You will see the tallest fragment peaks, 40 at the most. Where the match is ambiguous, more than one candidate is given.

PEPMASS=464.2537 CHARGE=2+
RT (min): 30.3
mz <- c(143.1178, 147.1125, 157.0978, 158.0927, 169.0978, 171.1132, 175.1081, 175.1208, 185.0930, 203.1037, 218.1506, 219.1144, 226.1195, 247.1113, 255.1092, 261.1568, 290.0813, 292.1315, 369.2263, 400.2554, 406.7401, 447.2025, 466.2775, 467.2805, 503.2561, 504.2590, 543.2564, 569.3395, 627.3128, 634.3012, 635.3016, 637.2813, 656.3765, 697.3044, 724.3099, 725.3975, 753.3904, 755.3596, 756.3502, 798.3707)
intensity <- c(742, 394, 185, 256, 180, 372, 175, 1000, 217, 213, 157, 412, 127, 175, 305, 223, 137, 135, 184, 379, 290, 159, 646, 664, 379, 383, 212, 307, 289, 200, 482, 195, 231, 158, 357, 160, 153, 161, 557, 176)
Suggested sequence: DRSPSPLR - 0.99
Explained intensity: 24%; Backbone bonds with an ion: 5 of 7; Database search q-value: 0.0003; Measured neutral mass: 926.493 Da
Marked peaks: 175.1208: y1, 569.3395: y5, 255.1092: b2-NH3, 406.7401: y7++, 158.0927: y1-NH3, 656.3765: y6, 543.2564: b5, 725.3975: a7, 753.3904: b7

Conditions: Sample origin: Rattus norvegicus. Conditions of this sample: strain: Sprague-Dawley; material: liver; treatment: disulfiram; dose: 100 mg/kg body weight; medium: standard diet; time: 12 weeks. The peptides come from proteins digested with trypsin. MS instrument: Q Exactive | fragmentation: HCD.